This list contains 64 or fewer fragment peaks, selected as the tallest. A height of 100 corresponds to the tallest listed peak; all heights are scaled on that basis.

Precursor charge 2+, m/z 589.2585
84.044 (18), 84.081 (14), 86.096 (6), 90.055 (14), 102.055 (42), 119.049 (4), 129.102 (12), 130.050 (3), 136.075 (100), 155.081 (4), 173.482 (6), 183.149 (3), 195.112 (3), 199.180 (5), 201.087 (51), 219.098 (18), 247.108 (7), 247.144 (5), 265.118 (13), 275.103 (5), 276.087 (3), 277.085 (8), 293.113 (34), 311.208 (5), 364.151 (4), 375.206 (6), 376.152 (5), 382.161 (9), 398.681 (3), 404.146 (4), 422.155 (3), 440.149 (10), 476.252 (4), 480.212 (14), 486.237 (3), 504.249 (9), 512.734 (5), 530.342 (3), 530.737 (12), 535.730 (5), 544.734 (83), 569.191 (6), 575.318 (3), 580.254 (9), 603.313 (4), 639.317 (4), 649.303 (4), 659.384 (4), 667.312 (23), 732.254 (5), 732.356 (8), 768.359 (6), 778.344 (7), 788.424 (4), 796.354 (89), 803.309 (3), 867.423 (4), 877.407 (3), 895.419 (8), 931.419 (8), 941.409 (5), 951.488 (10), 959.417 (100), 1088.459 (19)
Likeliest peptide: KVM[+15.9949]EYEYEA
How sure: 0.99
Mods: oxidation on M3
Chemical formula: C52H76N10O19S
Monoisotopic mass: 1176.5009 Da
Mass error: +1.3 ppm
Cleavages seen: 6 of 8
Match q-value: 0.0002
Taxon: Homo sapiens
Residues whose order the peaks leave open: K1-M3
Fragment assignments: 136.08 -> immonium Y; 959.42 -> b7; 796.35 -> b6; 544.73 -> b8++; 201.09 -> y2-H2O; 102.06 -> immonium E; 293.11 -> int. EY; 667.31 -> b5; 1088.46 -> b8; 219.10 -> y2; 84.04 -> immonium E-H2O; 90.06 -> y1; 84.08 -> immonium K-NH3; 480.21 -> b7++; 265.12 -> int. EY-CO; 440.15 -> int. M[+15.9949]EY; 382.16 -> y3; 504.25 -> b4; 580.25 -> parent-H2O++; 732.36 -> b6-CH4SO; 895.42 -> b7-CH4SO; 277.09 -> int. M[+15.9949]E; 931.42 -> a7; 778.34 -> b6-H2O; 375.21 -> b3; 569.19 -> int. M[+15.9949]EYE; 768.36 -> a6; 941.41 -> b7-H2O; 376.15 -> int. VM[+15.9949]E; 311.21 -> b3-CH4SO; 535.73 -> b8-H2O++; 275.10 -> int. EY-H2O; 603.31 -> b5-CH4SO; 476.25 -> a4; 404.15 -> int. EYE-H2O; 639.32 -> a5; 364.15 -> y3-H2O; 649.30 -> b5-H2O; 486.24 -> b4-H2O; 422.16 -> int. EYE; 398.68 -> b6++; 803.31 -> y6
Probable co-eluting peptide: LLYEEGVRKA (2+), giving 530.34 -> y5; 659.38 -> y6; 788.42 -> y7; 951.49 -> y8

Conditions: Biological source: Homo sapiens. No digest: the peptides were measured without adding a protease. Instrument: Orbitrap Fusion (fragmentation by HCD).